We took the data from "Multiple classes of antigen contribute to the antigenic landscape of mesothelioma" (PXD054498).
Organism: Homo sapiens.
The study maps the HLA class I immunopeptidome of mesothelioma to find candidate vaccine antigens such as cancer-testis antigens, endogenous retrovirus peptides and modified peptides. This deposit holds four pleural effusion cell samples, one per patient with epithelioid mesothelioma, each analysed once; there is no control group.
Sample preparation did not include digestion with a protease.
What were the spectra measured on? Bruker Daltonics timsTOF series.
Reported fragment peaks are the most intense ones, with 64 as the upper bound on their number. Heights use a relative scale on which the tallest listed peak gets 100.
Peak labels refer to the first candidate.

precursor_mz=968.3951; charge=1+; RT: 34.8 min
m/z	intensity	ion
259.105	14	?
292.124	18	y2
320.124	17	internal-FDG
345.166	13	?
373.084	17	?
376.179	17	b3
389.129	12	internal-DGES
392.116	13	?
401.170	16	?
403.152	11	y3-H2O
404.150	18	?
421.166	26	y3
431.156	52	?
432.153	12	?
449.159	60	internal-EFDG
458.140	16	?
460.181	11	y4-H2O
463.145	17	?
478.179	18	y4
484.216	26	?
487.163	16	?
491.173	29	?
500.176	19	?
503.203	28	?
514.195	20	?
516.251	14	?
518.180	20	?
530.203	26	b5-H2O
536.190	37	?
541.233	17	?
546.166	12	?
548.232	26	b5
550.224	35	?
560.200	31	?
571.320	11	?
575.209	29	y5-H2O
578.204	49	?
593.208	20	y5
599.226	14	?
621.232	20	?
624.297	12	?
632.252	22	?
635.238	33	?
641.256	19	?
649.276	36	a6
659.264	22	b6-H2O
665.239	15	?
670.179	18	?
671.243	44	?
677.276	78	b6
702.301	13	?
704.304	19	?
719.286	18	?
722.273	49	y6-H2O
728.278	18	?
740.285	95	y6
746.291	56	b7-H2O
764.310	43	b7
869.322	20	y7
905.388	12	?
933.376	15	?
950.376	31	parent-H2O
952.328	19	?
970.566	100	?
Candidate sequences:
#1 VEFDGESW (prob. 99%)
Modified residues: none; Chemical formula: C44H57N9O16; Error: -4.7 ppm; Matched intensity: 43%; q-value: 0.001; Protein match: Lysine-specific demethylase 3A (KDM3A, Q9Y4C1); Position in protein: 65-72; Organism: Homo sapiens; Residues whose order the peaks leave open: none